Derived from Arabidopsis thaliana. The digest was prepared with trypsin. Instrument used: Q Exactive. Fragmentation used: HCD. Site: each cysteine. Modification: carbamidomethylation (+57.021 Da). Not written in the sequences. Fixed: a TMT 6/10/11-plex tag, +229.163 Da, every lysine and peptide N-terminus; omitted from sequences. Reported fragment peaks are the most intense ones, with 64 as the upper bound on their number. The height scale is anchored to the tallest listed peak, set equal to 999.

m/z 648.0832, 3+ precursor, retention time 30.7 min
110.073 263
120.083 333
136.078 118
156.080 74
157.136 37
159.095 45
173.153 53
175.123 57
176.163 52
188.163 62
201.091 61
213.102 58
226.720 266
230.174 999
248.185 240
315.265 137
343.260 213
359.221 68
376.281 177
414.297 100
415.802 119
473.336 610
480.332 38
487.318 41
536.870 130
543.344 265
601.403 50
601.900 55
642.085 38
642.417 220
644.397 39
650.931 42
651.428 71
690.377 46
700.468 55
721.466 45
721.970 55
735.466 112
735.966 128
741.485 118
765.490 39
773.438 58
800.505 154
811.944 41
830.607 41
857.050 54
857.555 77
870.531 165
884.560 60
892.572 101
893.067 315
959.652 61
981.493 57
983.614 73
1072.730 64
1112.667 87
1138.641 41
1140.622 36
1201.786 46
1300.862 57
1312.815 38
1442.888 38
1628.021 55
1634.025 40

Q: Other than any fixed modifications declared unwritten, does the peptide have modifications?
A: Negative.

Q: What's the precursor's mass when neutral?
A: 1941.228 Da, which is the difference m/z − 1.00728 multiplied by 3.

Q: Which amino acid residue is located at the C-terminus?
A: The residue is lysine (K).

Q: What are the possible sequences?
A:
- IAEVVELEKPK | near certain, 99%

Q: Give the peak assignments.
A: tag ion 230.174, y2 473.336, b3 543.344, b4 642.417, b1 343.260, y1 376.281, b6 870.531, y10++ 800.505, a1 315.265, y5++ 536.870, b9++ isotope 735.966, y3++ 415.802, b5 741.485, b9++ 735.466, b2 414.297, b8 1112.667, b7 983.614, y5 1072.730, y4 959.652, internal-AE 201.091, y7 1300.862, y8++ 700.468, y6++ isotope 601.900, y6++ 601.403, y6 1201.786, y7++ 650.931, internal-EK 487.318, y3 830.607, p-H2O+++ 642.085, y4++ 480.332

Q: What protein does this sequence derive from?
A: Histidinol-phosphate aminotransferase 1, chloroplastic (HISN6A, B9DHD3), residues 204 to 214 (other genes whose proteins hold it: 3).